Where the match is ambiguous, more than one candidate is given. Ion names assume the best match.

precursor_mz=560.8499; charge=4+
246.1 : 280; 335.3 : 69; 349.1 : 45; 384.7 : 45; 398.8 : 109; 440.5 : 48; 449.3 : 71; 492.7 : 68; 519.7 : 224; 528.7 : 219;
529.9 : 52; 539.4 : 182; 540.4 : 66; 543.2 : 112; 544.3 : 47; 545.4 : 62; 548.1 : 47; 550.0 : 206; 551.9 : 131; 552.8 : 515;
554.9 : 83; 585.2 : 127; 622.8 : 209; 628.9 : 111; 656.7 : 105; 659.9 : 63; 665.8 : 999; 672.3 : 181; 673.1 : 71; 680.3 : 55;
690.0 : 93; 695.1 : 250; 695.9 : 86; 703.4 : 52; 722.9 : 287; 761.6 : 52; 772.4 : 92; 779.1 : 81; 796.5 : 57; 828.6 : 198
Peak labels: 246.1 [y2]; 628.9 [y10++]; 672.3 [y11++]; 722.9 [y12++]; 772.4 [y13++]; 796.5 [b5]; 398.8 [b5++]; 449.3 [b6++]; 492.7 [b7++]; 550.0 [b9++]; 779.1 [b11++]; 828.6 [b12++]; 552.8 [b12+++]; 665.8 [b15+++]; 585.2 [y5 or b13+++]
Match: [+229.1629]-RVVLVTSGGTK[+229.1629]VPLEAR, very high
Modified residues: a TMT 6/10/11-plex tag on the N-terminus and a TMT 6/10/11-plex tag on K11
Precursor error: -3.4 ppm
Share of listed intensity explained: 58%
Backbone bonds with an ion: 8 of 16
Taxon: Rattus norvegicus
Precursor neutral mass: 2239.370 Da

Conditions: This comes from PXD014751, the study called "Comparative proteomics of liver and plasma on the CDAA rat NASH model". The biological material was derived from Rattus norvegicus. Sample conditions: strain: Han Wistar (RjHan:WI); time: 12 weeks on diet; diet: CDAA and CSAA animals mixed in one TMT plex. For digestion, trypsin was used. Data were collected with CID fragmentation on Orbitrap Fusion Lumos. The fragment scans are low resolution (about ±0.5 m/z).